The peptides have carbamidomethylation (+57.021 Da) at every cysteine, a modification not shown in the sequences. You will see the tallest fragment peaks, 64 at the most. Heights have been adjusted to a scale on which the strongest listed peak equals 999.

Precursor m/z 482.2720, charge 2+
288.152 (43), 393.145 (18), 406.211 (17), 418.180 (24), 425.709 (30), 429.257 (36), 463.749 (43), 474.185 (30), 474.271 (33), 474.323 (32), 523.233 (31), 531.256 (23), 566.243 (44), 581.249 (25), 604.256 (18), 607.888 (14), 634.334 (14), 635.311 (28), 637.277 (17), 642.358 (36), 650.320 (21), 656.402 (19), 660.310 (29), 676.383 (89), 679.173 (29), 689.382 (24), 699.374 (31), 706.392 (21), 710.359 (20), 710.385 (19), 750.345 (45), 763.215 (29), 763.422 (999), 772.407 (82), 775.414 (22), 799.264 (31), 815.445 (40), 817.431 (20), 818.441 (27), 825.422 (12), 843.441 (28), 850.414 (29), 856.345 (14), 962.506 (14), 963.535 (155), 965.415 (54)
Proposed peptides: {"TVSDSIK[hydroxyisobutyryl]K": "60%", "TVSDSIKK[hydroxyisobutyryl]": "20%"}
From protein: Talin-1 (Tln1, P26039)
Organism: Mus musculus
Assigned peaks (best match): y6 at 763.422, parent at 963.535, y5 at 676.383, b3 at 288.152, y3 at 474.323, b7 at 817.431

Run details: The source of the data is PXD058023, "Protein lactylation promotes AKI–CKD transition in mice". The sample originates from Mus musculus. Recorded for this sample: material: kidney. The proteins had been digested by trypsin. The measurements were made on timsTOF Pro. The peak lists were processed by MaxQuant, which moves fragments of known charge to their 1+ m/z.